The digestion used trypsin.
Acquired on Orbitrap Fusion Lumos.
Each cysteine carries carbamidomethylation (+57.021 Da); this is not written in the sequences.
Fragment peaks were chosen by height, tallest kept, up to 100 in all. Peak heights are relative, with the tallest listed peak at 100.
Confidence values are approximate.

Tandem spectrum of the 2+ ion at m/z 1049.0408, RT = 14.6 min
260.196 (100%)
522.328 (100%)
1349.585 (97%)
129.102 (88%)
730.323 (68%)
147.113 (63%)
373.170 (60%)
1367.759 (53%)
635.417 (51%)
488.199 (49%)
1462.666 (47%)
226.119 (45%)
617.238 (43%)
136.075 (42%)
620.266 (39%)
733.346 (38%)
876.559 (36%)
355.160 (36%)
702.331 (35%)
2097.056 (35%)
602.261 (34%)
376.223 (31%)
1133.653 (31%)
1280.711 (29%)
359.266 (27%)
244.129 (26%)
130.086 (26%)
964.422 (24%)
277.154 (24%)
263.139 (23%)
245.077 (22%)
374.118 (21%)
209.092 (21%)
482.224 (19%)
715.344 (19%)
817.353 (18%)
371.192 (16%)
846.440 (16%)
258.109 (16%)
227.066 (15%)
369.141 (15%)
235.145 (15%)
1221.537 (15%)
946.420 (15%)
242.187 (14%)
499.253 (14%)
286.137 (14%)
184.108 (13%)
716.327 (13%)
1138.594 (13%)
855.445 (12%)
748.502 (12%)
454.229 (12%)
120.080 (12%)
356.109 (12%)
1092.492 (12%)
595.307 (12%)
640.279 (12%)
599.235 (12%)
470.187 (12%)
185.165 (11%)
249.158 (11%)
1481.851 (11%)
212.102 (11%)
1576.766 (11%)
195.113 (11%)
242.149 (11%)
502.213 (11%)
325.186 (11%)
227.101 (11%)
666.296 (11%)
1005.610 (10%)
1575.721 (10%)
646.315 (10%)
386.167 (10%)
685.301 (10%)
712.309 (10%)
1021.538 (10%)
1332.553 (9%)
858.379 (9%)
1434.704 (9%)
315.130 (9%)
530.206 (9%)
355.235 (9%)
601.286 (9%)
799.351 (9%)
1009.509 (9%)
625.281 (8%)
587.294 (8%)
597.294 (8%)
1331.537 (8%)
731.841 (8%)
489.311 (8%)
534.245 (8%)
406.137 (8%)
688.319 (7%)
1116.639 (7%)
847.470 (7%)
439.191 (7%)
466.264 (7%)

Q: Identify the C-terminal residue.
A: Lysine, K.

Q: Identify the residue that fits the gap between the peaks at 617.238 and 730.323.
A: The gap equals 113.085 and corresponds to leucine or isoleucine (L/I), which has a residue mass of 113.084.

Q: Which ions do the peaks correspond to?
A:
147.113	y1
260.196	y2
359.266	y3
522.328	y4
635.417	y5
748.502	y6
876.559	y8
1005.610	y9
1133.653	y10
1280.711	y11
1367.759	y12
244.129	b2
373.170	b3
488.199	b4
617.238	b5
730.323	b6
817.353	b7
964.422	b8
1092.492	b9
1221.537	b10
1349.585	b12
1462.666	b13
731.841	b13++
129.102	y1-H2O
130.086	y1-NH3
242.187	y2-H2O
1116.639	y10-NH3
226.119	b2-H2O
227.101	b2-NH3
355.160	b3-H2O
470.187	b4-H2O
599.235	b5-H2O
712.309	b6-H2O
799.351	b7-H2O
946.420	b8-H2O
602.261	b10-H2O++
1332.553	b12-NH3
666.296	b12-H2O++
702.331	a6
227.066	internal ED-H2O
235.145	internal YV-CO
242.149	internal GAI
245.077	internal ED
249.158	internal IY-CO
258.109	internal QE
263.139	internal YV
277.154	internal IY
315.130	internal QEG
355.235	internal GAII
356.109	internal EDE-H2O
371.192	internal EGAI
374.118	internal EDE
376.223	internal IYV
386.167	internal QEGA
489.311	internal IIYV
502.213	internal KEDE
120.080	immonium F
136.075	immonium Y

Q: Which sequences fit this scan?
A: DKEDELSFQEGAIIYVIK - 99%

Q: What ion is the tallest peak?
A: The annotation at m/z 260.196 is y2, which stands for the last 2 residues (IK), charge 1+.

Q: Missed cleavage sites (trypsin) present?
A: 1, located after K2.

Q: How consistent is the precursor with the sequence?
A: From the calculated m/z, 1049.0412, an error of -0.3 ppm follows.

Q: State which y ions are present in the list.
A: y1, y2, y3, y4, y5, y6, y8, y9, y10, y11 and y12.